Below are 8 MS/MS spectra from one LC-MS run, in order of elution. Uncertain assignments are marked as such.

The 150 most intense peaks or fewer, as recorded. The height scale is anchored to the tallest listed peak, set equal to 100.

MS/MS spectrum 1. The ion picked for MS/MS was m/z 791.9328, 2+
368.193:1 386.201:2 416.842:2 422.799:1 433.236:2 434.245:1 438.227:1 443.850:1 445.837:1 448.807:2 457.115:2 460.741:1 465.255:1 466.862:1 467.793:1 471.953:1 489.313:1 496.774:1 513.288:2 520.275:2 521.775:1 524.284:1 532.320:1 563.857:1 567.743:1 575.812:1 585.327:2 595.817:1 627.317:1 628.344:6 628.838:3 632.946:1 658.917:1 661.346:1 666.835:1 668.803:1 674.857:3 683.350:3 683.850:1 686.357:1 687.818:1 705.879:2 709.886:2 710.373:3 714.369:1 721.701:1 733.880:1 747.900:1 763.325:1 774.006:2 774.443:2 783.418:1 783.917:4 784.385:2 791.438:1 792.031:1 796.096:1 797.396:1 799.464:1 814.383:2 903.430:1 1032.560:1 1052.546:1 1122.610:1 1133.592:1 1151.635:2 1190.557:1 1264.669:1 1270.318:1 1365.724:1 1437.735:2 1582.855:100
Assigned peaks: 433.236 is y_4, 774.443 is y_7 +EIV, 628.344 is y_11^2, 575.812 is b_10^2, 1264.669 is b_11 +N, 1365.724 is b_12 +T, 683.350 is b_12^2, 733.880 is y_13-NH3^2, 460.741 is b_8-H2O^2, 1133.592 is b_10-NH3, 674.857 is b_12-NH3^2, 709.886 is b_13-H2O^2, 710.373 is b_13-NH3^2, 783.418 is prec-NH3^2, 1582.855 is prec, 683.850 is b_12^2 isotope
Best hit: VLDHSTREIVNTAK [probable, 90%]

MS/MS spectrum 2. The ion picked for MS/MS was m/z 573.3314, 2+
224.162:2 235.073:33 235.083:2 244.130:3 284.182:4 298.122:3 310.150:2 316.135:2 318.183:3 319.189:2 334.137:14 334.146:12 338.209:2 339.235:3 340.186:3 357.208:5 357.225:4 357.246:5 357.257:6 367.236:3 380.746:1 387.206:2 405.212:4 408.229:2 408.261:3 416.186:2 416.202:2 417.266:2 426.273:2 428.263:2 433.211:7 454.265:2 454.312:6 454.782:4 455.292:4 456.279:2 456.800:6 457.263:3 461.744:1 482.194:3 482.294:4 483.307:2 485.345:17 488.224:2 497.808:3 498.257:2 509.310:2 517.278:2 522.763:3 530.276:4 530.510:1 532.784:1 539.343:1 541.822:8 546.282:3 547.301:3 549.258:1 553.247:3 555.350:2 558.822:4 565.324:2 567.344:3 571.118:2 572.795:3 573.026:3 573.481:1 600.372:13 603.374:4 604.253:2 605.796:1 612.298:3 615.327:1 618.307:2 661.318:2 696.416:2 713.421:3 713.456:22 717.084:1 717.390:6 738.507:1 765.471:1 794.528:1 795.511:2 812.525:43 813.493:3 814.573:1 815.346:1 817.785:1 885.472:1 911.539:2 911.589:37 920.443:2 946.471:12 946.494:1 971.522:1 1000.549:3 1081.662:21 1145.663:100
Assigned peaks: 357.246 is y_3 +PIK, 485.345 is y_4 +K, 600.372 is y_5 +D, 713.456 is y_6 +L, 357.225 is y_6^2, 812.525 is y_7 +V, 911.589 is y_8 +V, 235.073 is b_2 +SM(+15.99), 334.146 is b_3 +V, 433.211 is b_4 +V, 661.318 is b_6 +LD, 696.416 is y_6-NH3, 794.528 is y_7-H2O, 795.511 is y_7-NH3, 316.135 is b_3-H2O, 482.294 is b_5-CH4SO, 1145.663 is prec, 454.265 is LDKP internal, 456.279 is VLDK internal
Best hit: SM(+15.99)VVLDKPIK [confident, 99%]

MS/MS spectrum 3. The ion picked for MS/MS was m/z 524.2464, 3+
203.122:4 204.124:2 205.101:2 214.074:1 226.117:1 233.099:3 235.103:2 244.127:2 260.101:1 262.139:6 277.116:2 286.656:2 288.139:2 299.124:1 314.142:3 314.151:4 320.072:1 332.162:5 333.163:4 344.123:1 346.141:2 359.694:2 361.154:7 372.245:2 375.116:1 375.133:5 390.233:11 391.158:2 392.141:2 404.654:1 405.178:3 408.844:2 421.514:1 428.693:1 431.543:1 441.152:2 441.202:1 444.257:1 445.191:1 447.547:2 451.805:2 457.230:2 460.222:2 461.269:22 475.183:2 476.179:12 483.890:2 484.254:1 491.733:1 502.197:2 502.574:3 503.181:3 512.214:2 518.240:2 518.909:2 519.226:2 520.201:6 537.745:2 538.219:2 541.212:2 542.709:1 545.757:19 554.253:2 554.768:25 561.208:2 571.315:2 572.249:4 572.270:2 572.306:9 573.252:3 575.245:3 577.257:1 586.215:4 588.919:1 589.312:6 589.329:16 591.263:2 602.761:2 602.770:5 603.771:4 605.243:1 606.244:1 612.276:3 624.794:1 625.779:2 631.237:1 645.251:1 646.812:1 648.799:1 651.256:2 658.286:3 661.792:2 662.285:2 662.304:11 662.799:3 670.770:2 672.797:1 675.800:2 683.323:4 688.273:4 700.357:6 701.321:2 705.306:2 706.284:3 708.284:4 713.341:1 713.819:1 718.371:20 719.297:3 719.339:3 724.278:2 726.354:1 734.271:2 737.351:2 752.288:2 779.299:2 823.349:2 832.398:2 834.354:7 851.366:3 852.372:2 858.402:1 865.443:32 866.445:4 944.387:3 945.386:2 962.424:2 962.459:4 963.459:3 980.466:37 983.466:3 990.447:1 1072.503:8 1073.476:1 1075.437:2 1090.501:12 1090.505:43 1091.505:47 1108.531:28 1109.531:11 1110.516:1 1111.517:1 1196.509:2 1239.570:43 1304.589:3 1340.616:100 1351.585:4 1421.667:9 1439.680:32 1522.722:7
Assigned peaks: 262.139 is y_2 +DK, 390.233 is y_3 +K, 461.269 is y_4 +A, 589.329 is y_5 +Q, 718.371 is y_6 +E, 359.694 is y_6^2, 865.443 is y_7 +F, 980.466 is y_8 +D, 1108.531 is y_9 +Q, 554.768 is y_9^2, 1239.570 is y_10 +M, 1340.616 is y_11 +T, 1439.680 is y_12 +V, 332.162 is b_3 +MVT, 591.263 is b_5 +MQ, 706.284 is b_6 +D, 244.127 is y_2-H2O, 571.315 is y_5-H2O, 572.306 is y_5-NH3, 286.656 is y_5-NH3^2, 700.357 is y_6-H2O, 962.459 is y_8-H2O, 1090.505 is y_9-H2O, 1091.505 is y_9-NH3, 545.757 is y_9-H2O^2, 661.792 is y_11-H2O^2, 662.304 is y_11-NH3^2, 1421.667 is y_12-H2O, 314.151 is b_3-H2O, 445.191 is b_4-H2O, 688.273 is b_6-H2O, 203.122 is a_2, 518.240 is prec-H2O^3, 277.116 is FE internal, 361.154 is TMQ internal, 375.133 is MQD internal, 391.158 is QDF internal, 405.178 is FEQ internal, 460.222 is VTMQ internal, 476.179 is TMQD internal, 520.201 is QDFE internal, 866.445 is y_7 isotope, 963.459 is y_8-H2O isotope, 1109.531 is y_9 isotope
Best hit: MVTMQDFEQAKDK [confident, 99%]

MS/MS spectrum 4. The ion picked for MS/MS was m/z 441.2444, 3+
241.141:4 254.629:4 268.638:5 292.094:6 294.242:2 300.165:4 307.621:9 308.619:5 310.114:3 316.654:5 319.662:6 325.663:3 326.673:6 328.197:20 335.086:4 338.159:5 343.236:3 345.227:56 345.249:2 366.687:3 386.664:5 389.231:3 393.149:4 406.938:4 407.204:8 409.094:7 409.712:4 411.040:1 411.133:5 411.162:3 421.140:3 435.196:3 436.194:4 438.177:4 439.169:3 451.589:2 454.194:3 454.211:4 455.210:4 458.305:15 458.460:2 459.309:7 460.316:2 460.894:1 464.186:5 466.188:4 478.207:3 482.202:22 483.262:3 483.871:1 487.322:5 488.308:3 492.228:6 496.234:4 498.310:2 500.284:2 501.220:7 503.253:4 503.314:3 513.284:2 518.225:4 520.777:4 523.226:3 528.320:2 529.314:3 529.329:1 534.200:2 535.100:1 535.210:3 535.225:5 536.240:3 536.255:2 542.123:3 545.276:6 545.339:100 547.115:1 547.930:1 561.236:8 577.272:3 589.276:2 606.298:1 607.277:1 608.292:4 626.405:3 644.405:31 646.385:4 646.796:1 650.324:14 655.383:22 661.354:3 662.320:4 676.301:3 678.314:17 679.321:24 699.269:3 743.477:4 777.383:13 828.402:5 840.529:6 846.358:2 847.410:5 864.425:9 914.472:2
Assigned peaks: 345.227 is y_3 +GLR, 458.305 is y_4 +I, 545.339 is y_5 +S, 644.405 is y_6 +V, 743.477 is y_7 +V, 840.529 is y_8 +P, 482.202 is b_5, 678.314 is b_7 +PV, 777.383 is b_8 +V, 864.425 is b_9 +S, 328.197 is y_3-NH3, 528.320 is y_5-NH3, 626.405 is y_6-H2O, 464.186 is b_5-H2O, 561.236 is b_6-H2O, 650.324 is a_7, 310.114 is GDH internal, 411.162 is GDHT internal, 459.309 is y_4 isotope, 460.316 is y_4 2nd isotope
Best hit: AGDHTPVVSIGLR [confident, 99%]

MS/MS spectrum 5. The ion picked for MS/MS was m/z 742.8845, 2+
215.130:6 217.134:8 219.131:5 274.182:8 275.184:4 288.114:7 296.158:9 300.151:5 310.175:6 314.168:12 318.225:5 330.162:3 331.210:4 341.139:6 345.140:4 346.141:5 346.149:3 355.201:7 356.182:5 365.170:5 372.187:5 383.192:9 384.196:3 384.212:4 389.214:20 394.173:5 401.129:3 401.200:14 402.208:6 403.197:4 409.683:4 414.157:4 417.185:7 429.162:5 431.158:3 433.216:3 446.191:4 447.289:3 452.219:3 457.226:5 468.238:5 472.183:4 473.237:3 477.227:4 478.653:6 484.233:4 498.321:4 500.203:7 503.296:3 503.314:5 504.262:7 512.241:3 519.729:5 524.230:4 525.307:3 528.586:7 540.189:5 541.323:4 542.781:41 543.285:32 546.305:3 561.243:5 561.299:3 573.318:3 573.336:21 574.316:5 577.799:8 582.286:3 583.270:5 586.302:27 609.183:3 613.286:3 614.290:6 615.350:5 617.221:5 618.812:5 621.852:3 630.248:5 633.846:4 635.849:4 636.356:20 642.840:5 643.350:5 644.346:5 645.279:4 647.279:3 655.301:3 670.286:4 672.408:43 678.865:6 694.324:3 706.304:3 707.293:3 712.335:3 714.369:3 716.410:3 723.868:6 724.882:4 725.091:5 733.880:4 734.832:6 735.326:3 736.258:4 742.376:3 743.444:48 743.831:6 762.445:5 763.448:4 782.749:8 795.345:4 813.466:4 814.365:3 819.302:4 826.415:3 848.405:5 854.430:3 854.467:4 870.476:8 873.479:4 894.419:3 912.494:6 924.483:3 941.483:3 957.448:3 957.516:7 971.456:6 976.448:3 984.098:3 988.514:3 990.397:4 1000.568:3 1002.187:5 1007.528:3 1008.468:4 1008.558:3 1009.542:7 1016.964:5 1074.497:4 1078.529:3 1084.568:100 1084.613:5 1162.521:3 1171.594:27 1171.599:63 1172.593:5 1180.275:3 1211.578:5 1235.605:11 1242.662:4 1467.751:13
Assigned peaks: 389.214 is y_3 +DVR, 573.336 is y_5 +AL, 672.408 is y_6 +V, 1084.568 is y_10, 542.781 is y_10^2, 1171.594 is y_11 +S, 586.302 is y_11^2, 642.840 is y_12^2 +L, 314.168 is b_3 +EAL, 401.200 is b_4 +S, 613.286 is b_6 +PD, 1211.578 is b_12, 372.187 is y_3-NH3, 854.467 is y_8-H2O, 577.799 is y_11-NH3^2, 633.846 is y_12-H2O^2, 296.158 is b_3-H2O, 383.192 is b_4-H2O, 795.345 is b_8-H2O, 894.419 is b_9-H2O, 1078.529 is b_11-H2O, 733.880 is prec-H2O^2, 429.162 is SPDE internal, 583.270 is PDEAVA internal, 384.196 is b_4-H2O isotope, 543.285 is y_10^2 isotope, 1172.593 is y_11 isotope
Best hit: EALSPDEAVALDVR [confident, 99%]

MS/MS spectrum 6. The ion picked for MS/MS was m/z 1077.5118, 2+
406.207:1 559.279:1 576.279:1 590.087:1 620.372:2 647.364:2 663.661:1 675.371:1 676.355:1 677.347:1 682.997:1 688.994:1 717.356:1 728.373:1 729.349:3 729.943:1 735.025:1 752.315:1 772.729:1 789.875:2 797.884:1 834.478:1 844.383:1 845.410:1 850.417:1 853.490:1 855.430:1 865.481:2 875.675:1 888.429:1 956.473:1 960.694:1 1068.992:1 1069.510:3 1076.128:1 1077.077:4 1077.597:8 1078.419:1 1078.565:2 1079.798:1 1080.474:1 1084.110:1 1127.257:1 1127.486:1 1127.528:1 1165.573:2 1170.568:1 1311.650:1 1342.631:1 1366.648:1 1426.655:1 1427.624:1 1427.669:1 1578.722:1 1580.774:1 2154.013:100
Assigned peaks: 728.373 is y_6, 956.473 is y_8 +LD, 1578.722 is y_14, 789.875 is y_14^2, 576.279 is b_7, 1127.528 is b_12, 1311.650 is b_14 +AL, 1426.655 is b_15 +D, 1068.992 is prec-NH3^2, 2154.013 is prec, 1427.669 is b_15 isotope
Best hit: AGGTAAFVDAEHALDPSYAYK [possible, 60%]; or another sequence or form [possible, 40%]

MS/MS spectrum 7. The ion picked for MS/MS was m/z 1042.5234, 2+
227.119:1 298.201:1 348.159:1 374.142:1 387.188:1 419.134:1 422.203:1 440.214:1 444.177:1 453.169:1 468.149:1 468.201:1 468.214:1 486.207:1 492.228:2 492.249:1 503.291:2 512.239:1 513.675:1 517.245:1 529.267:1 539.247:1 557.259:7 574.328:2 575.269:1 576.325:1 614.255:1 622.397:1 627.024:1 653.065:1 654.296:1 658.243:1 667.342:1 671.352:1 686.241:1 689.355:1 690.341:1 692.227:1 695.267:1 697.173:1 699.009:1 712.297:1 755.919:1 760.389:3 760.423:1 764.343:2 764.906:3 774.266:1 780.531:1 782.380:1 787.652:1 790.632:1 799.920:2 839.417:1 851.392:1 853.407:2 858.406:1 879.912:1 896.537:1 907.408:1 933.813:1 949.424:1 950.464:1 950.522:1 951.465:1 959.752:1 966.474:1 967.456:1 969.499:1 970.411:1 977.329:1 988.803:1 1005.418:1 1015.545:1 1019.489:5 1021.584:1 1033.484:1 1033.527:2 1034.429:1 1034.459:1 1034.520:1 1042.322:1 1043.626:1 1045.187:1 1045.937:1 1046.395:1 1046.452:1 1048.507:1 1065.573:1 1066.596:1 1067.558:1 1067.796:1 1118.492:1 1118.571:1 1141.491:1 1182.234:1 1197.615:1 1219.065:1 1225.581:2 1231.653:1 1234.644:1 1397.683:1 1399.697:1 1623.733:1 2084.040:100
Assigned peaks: 503.291 is y_4, 574.328 is y_5 +A, 689.355 is y_6 +D, 760.389 is y_7 +A, 1019.489 is y_9 +C(+57.02)V, 1118.571 is y_10 +V, 1231.653 is y_11 +L, 799.920 is y_15^2, 950.464 is y_18^2 +GED, 557.259 is b_6, 853.407 is b_9 +PQA, 966.474 is b_10 +L, 1225.581 is b_12 +VC(+57.02), 671.352 is y_6-H2O, 468.201 is b_5-H2O, 539.247 is b_6-H2O, 764.343 is b_8-H2O, 1033.527 is prec-H2O^2, 2084.040 is prec
Best hit: LAGEDAPQALVC(+57.02)VADATNLR [probable, 90%]

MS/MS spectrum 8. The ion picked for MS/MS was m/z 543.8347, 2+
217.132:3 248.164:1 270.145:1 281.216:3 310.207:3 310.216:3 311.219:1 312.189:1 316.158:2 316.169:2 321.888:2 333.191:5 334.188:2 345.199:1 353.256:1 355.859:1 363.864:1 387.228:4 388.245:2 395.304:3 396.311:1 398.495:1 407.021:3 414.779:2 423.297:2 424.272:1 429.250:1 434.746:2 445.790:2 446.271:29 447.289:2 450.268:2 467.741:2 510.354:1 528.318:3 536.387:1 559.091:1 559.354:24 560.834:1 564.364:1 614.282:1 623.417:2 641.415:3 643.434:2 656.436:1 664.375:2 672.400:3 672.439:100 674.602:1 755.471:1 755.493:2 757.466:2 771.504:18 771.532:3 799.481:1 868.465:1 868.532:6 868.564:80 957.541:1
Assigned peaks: 333.191 is y_3 +SAR, 446.271 is y_4 +L, 559.354 is y_5 +I, 672.439 is y_6 +L, 771.504 is y_7 +V, 868.564 is y_8 +P, 316.169 is b_3 +AFP, 528.318 is b_5 +VL, 316.158 is y_3-NH3, 429.250 is y_4-NH3, 423.297 is PVLI internal
Best hit: AFPVLILSAR [confident, 99%]

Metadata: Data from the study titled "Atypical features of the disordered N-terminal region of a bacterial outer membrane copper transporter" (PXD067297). The biological source of the sample is Caulobacter vibrioides NA1000. Sample details: strain: NA1000; medium: PYE. Cleavage enzyme: trypsin. Analysis was carried out on timsTOF Pro.